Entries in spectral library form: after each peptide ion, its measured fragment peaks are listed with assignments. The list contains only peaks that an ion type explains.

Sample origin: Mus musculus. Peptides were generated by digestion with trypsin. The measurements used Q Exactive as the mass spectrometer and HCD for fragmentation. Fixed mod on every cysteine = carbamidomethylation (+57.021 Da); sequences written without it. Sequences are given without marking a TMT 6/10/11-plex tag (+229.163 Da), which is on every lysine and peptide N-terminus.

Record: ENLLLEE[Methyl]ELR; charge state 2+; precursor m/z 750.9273
102.0555	10	E immonium
112.0873	10	R-NH3 immonium
158.0926	30	y1-NH3
175.1191	79	y1
230.1703	72	intact tag
243.1342	9	internal-LE
255.0977	12	internal-EE[Methyl]-H2O
271.1764	20	y2-NH3
273.1076	10	internal-EE[Methyl]
288.2031	100	y2
331.2180	24	a1
341.2187	8	internal-NLL
359.2129	29	b1
386.1913	8	internal-LEE[Methyl]
445.2613	8	a2
473.2561	50	b2
558.3451	31	a3
560.3038	29	y4
586.3400	61	b3
671.4262	7	a4
699.4240	74	b4
802.4288	9	y6
812.5077	27	b5
915.5200	9	y7
941.5515	39	b6
1028.5964	7	y8
1084.6099	13	b7
1142.6489	12	y9
1213.6538	11	b8
Estimated confidence: 0.85
Alternatives: ENLLLEEE[Methyl]LR (prob. 0.05)

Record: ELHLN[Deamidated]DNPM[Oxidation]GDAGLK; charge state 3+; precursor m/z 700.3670
110.0717	43	H immonium
230.1703	75	intact tag
245.0954	14	internal-PM[Oxidation]
305.1814	47	b3++
331.2178	17	a1
359.2128	52	b1
376.2756	100	y1
417.1441	13	internal-PM[Oxidation]GD
419.2369	15	b5++
444.3019	16	a2
467.7445	12	b6-H2O++
472.2971	74	b2
476.7499	14	b6++
485.2827	11	y8-CH4SO++
489.3600	19	y2
517.2829	14	y8++
525.2598	24	b7-NH3++
533.7719	20	b7++
546.3817	57	y3
581.3610	27	a3
609.3558	87	b3
617.4186	66	y4
722.4392	27	b4
732.4434	12	y5
789.4662	48	y6
837.4660	10	b5
872.5075	13	y7-CH4SO
952.4978	14	b6
969.5612	10	y8-CH4SO
1066.5377	9	b7
Estimated confidence: 0.85
Alternatives: ELHLN[Deamidated]DNP[Oxidation]MGDAGLK (prob. 0.15)

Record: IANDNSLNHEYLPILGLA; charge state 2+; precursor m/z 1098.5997
110.0717	78	H immonium
183.1493	70	internal-LP-CO
211.1442	49	internal-LP
230.1703	60	intact tag
252.1091	11	internal-NH
267.1093	10	internal-HE
315.2596	13	a1
324.2288	15	internal-LPI
343.2544	28	b1
381.2493	17	internal-PILG
414.2920	12	b2
596.3047	15	b9-NH3++
604.8145	49	b9++
643.3610	45	b4
660.3282	11	b10-H2O++
660.8265	25	b10-NH3++
661.3259	26	b10-NH3++ M+1
669.3361	100	b10++
742.3552	11	b11-NH3++
750.8680	35	b11++
751.3695	44	b11++ M+1
757.4052	15	b5
826.4266	11	b6-H2O
844.4358	22	b6
957.5211	24	b7
1071.5643	49	b8
Estimated confidence: 0.99